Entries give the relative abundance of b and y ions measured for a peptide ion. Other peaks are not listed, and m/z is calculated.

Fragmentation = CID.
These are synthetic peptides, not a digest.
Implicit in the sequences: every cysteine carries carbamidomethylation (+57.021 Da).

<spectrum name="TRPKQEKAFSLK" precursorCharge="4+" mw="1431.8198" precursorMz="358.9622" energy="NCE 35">
<mz>740.405 693.429 643.864 611.362 588.343 587.322 565.334 543.806 539.816 494.297 483.304 475.769 470.272 444.598 434.754 429.579 411.740 392.564 370.706 362.873 347.229 317.515 313.851 306.185 290.171 283.171 274.829 260.197 258.156 247.652 242.156 174.118 147.113 130.602 129.582</mz>
<intensity>4.5 1.5 3.0 7.6 12.1 53.0 22.7 7.6 6.1 45.5 63.6 21.2 16.7 18.2 53.0 42.4 15.1 100.0 10.6 4.5 83.3 22.7 36.4 31.8 4.5 12.1 3.0 12.1 53.0 13.6 18.2 3.0 27.3 24.2 53.0</intensity>
<ann>"b6" "y6" "b11++" "b5" "y10++" "b10++" "y5" "b9++" "y9++" "y4" "b4" "y8++" "b8++" "y11+++" "b7++" "b11+++" "y7++" "y10+++" "b6++" "b9+++" "y3" "y8+++" "b8+++" "b5++" "b7+++" "y5++" "y7+++" "y2" "b2" "y4++" "b4++" "y3++" "y1" "y2++" "b2++"</ann>
</spectrum>

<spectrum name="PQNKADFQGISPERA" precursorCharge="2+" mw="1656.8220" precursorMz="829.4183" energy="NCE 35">
<mz>1432.718 1412.680 1318.675 1190.580 1186.585 1119.543 1099.553 1004.516 986.469 929.448 857.448 801.389 784.894 780.892 729.389 716.863 672.367 659.841 654.321 642.323 595.794 560.275 559.283 550.280 539.294 493.738 472.251 468.257 429.227 401.198 375.199 340.162 246.156</mz>
<intensity>20.0 5.0 18.0 78.0 24.0 57.0 51.0 100.0 5.0 23.0 25.0 15.0 35.0 11.0 54.0 28.0 13.0 4.0 55.0 5.0 2.0 28.0 93.0 2.0 11.0 1.0 44.0 19.0 4.0 4.0 1.0 11.0 4.0</intensity>
<ann>"y13" "b13" "y12" "y11" "b11" "y10" "b10" "y9" "b9" "b8" "y8" "b7" "b14++" "y14++" "y7" "y13++" "y6" "y12++" "b6" "b12++" "y11++" "y10++" "y5" "b10++" "b5" "b9++" "y4" "b4" "y8++" "b7++" "y3" "b3" "y2"</ann>
</spectrum>

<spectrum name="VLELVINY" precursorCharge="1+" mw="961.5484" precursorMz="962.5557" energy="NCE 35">
<mz>781.482 750.403 667.439 621.361 554.355 508.277 455.286 409.208 342.202 296.124</mz>
<intensity>73.0 5.0 86.0 8.0 100.0 8.0 33.0 3.0 10.0 2.0</intensity>
<ann>"b7" "y6" "b6" "y5" "b5" "y4" "b4" "y3" "b3" "y2"</ann>
</spectrum>

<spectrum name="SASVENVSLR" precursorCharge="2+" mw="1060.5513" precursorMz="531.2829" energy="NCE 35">
<mz>903.489 887.447 816.457 774.363 717.389 687.331 588.346 487.767 474.303 452.248 408.732 375.235 359.198 345.177 288.203 246.108 175.119 159.076</mz>
<intensity>45.0 4.0 23.0 5.0 100.0 19.0 47.0 3.0 25.0 79.0 2.0 77.0 3.0 9.0 15.0 9.0 7.0 9.0</intensity>
<ann>"y8" "b9" "y7" "b8" "y6" "b7" "y5" "y9++" "y4" "y8++" "y7++" "y3" "y6++" "b4" "y2" "b3" "y1" "b2"</ann>
</spectrum>

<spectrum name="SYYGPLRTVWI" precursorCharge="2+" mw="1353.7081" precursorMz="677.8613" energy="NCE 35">
<mz>1223.621 1104.620 1037.542 941.557 938.473 884.535 837.425 787.482 634.345 612.314 568.240 552.814 519.274 518.297 471.187 469.740 442.771 419.216 417.250 414.166 337.703 318.181 251.103</mz>
<intensity>7.0 10.0 97.0 27.0 6.0 22.0 10.0 7.0 13.0 100.0 7.0 60.0 7.0 12.0 9.0 3.0 6.0 2.0 6.0 5.0 1.0 45.0 10.0</intensity>
<ann>"b10" "y9" "b9" "y8" "b8" "y7" "b7" "y6" "y10++" "b10++" "b5" "y9++" "b9++" "y4" "b4" "b8++" "y7++" "b7++" "y3" "b3" "y5++" "y2" "b2"</ann>
</spectrum>

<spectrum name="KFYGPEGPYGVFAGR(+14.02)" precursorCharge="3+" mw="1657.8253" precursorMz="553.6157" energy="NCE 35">
<mz>1195.578 1096.510 1039.488 937.489 880.468 876.425 783.415 779.372 765.872 735.856 722.351 707.346 692.338 671.827 620.352 610.807 598.293 582.296 563.330 520.248 496.255 469.248 464.262 440.737 439.234 392.211 390.190 361.679 317.193 310.679 282.169 276.171 246.156 232.634 189.135</mz>
<intensity>6.0 7.0 6.0 1.0 1.0 1.0 5.0 13.0 8.0 3.0 11.0 25.0 16.0 29.0 26.0 9.0 96.0 5.0 11.0 17.0 12.0 17.0 100.0 22.0 20.0 2.0 3.0 2.0 28.0 5.0 5.0 4.0 12.0 11.0 4.0</intensity>
<ann>"b11" "b10" "b9" "y9" "y8" "b8" "y7" "b7" "y14++" "b14++" "b6" "b13++" "y13++" "b12++" "y6" "y12++" "b11++" "y11++" "y5" "b9++" "b4" "y9++" "y4" "y8++" "b3" "y7++" "b7++" "b6++" "y3" "y6++" "y5++" "b2" "y2" "y4++" "y1"</ann>
</spectrum>

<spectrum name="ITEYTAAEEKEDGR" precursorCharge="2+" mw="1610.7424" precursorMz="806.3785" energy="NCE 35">
<mz>1498.666 1437.638 1397.618 1380.617 1268.575 1265.590 1136.547 1105.512 1008.452 1004.464 933.427 879.409 862.390 750.367 733.348 719.323 699.313 690.812 679.330 634.791 633.298 608.293 604.305 568.777 553.260 507.245 502.736 476.210 467.217 431.699 347.167 344.182 232.140</mz>
<intensity>2.0 2.0 14.0 96.0 26.0 11.0 3.0 88.0 7.0 91.0 100.0 8.0 66.0 87.0 63.0 7.0 83.0 22.0 11.0 58.0 4.0 3.0 40.0 2.0 20.0 4.0 8.0 20.0 4.0 1.0 10.0 3.0 26.0</intensity>
<ann>"y13" "b13" "y12" "b12" "y11" "b11" "b10" "y10" "b9" "y9" "y8" "b8" "y7" "b7" "y6" "b13++" "y12++" "b12++" "b6" "y11++" "b11++" "b5" "y5" "b10++" "y10++" "b4" "y9++" "y4" "y8++" "y7++" "y3" "b3" "y2"</ann>
</spectrum>

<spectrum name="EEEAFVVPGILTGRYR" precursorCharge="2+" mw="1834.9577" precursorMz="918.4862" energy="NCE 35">
<mz>1661.853 1498.790 1448.837 1377.800 1230.732 1184.620 1131.663 1071.536 1032.595 958.452 935.542 901.430 878.521 853.965 831.430 804.377 789.444 765.437 749.899 724.922 705.309 689.404 652.353 615.870 606.241 566.335 551.305 516.801 494.283 459.172 388.135 338.182</mz>
<intensity>11.9 4.8 2.4 4.8 9.5 4.8 19.0 9.5 73.8 7.1 4.8 40.5 23.8 100.0 7.1 9.5 78.6 11.9 2.4 81.0 14.3 9.5 7.1 11.9 7.1 11.9 4.8 21.4 2.4 7.1 4.8 2.4</intensity>
<ann>"b15" "b14" "y13" "y12" "y11" "b11" "y10" "b10" "y9" "b9" "y8" "b8" "y7" "y15++" "b15++" "b7" "y14++" "y6" "b14++" "y13++" "b6" "y12++" "y5" "y11++" "b5" "y10++" "y4" "y9++" "y3" "b4" "b3" "y2"</ann>
</spectrum>

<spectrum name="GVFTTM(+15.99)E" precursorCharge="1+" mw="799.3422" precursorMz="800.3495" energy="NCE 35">
<mz>653.296 644.260 506.261 497.191 405.213 396.144 304.166 295.096</mz>
<intensity>47.0 100.0 20.0 52.0 4.0 35.0 2.0 25.0</intensity>
<ann>"b6" "y5" "b5" "y4" "b4" "y3" "b3" "y2"</ann>
</spectrum>

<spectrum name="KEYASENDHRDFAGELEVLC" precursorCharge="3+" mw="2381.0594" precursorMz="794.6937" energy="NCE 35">
<mz>1127.490 1102.516 1062.968 1045.974 1037.497 996.440 981.437 937.390 931.919 875.377 810.856 782.345 746.826 723.346 391.201 292.133</mz>
<intensity>12.0 100.0 4.0 96.0 8.0 40.0 2.0 3.0 10.0 8.0 1.0 2.0 2.0 2.0 1.0 8.0</intensity>
<ann>"y19++" "b19++" "y18++" "b18++" "y9" "b17++" "y17++" "b8" "b16++" "b15++" "b14++" "b13++" "b12++" "y12++" "y3" "y2"</ann>
</spectrum>

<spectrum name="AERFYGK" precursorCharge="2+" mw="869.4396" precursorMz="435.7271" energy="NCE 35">
<mz>799.410 724.341 670.367 667.320 514.266 504.257 400.208 367.198 357.188 335.687 204.134 201.087 147.113</mz>
<intensity>3.2 100.0 19.0 55.6 9.5 15.9 36.5 9.5 20.6 46.0 20.6 7.9 15.9</intensity>
<ann>"y6" "b6" "y5" "b5" "y4" "b4" "y6++" "y3" "b3" "y5++" "y2" "b2" "y1"</ann>
</spectrum>

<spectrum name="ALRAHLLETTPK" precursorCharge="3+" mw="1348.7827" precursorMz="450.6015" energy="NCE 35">
<mz>904.536 801.472 775.494 688.388 662.410 639.880 602.346 583.338 575.304 553.819 549.326 505.287 503.296 469.769 452.772 412.267 401.239 388.250 345.213 341.230 331.708 275.166 244.166 185.128 147.113</mz>
<intensity>2.0 11.0 3.0 68.0 20.0 2.0 7.0 8.0 75.0 10.0 87.0 2.0 11.0 1.0 2.0 2.0 16.0 45.0 6.0 2.0 100.0 32.0 23.0 1.0 2.0</intensity>
<ann>"b8" "y7" "b7" "y6" "b6" "y11++" "b11++" "y10++" "y5" "b10++" "b5" "y9++" "b9++" "y8++" "b8++" "b4" "y7++" "b7++" "y3" "b3" "b6++" "b5++" "y2" "b2" "y1"</ann>
</spectrum>

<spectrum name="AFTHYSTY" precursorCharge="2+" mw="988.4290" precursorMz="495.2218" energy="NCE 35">
<mz>808.362 771.331 707.315 670.283 620.283 533.224 459.703 457.219 404.685 370.161 335.645 320.160 283.129 219.113 182.081</mz>
<intensity>100.0 35.0 33.0 2.0 10.0 5.0 5.0 9.0 6.0 3.0 1.0 1.0 27.0 10.0 60.0</intensity>
<ann>"b7" "y6" "b6" "y5" "b5" "y4" "y7++" "b4" "b7++" "y3" "y5++" "b3" "y2" "b2" "y1"</ann>
</spectrum>

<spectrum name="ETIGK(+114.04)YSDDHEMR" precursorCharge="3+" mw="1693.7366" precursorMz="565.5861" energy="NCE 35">
<mz>1052.410 1008.463 889.347 802.315 783.354 760.820 732.830 695.299 687.288 676.288 647.778 643.341 630.778 572.261 526.709 504.735 445.177 435.202 401.203 344.182 306.159 286.634 231.098 175.119</mz>
<intensity>1.0 1.0 1.0 2.0 6.0 2.0 34.0 3.0 4.0 100.0 18.0 3.0 1.0 2.0 82.0 2.0 23.0 5.0 7.0 25.0 13.0 13.0 2.0 1.0</intensity>
<ann>"y8" "b8" "y7" "y6" "y12++" "b12++" "y11++" "b11++" "y5" "y10++" "y9++" "b5" "b10++" "y4" "y8++" "b8++" "y7++" "y3" "b4" "b3" "y2" "y4++" "b2" "y1"</ann>
</spectrum>